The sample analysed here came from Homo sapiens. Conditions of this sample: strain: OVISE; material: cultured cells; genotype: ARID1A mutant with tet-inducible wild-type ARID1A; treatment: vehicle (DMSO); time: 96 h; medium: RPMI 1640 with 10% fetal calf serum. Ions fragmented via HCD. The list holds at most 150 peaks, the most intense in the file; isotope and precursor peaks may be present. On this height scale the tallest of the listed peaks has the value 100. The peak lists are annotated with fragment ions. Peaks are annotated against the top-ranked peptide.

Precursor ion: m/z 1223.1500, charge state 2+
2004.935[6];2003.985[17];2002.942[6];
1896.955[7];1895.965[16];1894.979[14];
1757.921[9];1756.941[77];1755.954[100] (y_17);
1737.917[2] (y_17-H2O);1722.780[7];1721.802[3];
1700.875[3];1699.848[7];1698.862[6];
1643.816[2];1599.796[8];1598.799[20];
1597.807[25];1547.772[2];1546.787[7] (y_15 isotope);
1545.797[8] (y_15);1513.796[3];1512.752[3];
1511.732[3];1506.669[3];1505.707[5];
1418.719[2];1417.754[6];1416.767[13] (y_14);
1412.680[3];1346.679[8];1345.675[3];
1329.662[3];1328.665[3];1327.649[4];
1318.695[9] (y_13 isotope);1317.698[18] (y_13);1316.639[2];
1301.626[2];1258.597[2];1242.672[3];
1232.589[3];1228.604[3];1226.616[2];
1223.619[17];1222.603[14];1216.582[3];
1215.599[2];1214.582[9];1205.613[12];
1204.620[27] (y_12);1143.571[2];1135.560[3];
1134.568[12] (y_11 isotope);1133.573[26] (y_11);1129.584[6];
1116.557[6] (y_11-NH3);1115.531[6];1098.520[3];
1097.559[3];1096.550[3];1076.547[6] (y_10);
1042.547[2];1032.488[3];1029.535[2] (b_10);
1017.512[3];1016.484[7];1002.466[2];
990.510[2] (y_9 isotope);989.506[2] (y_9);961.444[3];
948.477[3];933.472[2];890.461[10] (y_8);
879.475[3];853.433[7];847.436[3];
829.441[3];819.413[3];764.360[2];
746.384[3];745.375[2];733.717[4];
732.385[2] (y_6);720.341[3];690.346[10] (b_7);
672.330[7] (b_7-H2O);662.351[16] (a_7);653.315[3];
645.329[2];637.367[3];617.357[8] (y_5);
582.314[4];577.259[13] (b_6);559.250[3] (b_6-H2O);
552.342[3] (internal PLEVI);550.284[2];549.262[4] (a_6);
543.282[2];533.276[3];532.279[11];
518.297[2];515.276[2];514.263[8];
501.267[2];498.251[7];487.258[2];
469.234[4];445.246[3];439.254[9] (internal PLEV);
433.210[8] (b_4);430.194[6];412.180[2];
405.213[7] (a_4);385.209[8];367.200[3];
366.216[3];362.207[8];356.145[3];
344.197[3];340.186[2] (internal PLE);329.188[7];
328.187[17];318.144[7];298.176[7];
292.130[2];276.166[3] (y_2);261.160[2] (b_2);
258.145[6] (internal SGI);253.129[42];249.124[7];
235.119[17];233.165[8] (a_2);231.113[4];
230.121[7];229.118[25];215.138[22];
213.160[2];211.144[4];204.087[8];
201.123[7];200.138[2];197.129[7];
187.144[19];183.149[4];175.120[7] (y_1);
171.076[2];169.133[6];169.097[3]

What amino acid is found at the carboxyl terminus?
R, arginine.

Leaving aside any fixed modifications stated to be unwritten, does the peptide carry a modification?
No reportable modification.

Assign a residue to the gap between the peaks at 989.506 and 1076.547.
The residue mass of serine (S) is 87.032, which matches the gap of 87.041.

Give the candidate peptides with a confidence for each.
- FIGDSGIPLEVIAGSVSADELVTR: 99%

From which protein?
UBX domain-containing protein 4 (UBXN4, Q92575), residues 82 to 105.

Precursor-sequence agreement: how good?
Taking 1223.1472 as the calculated m/z, the error equals +2.3 ppm.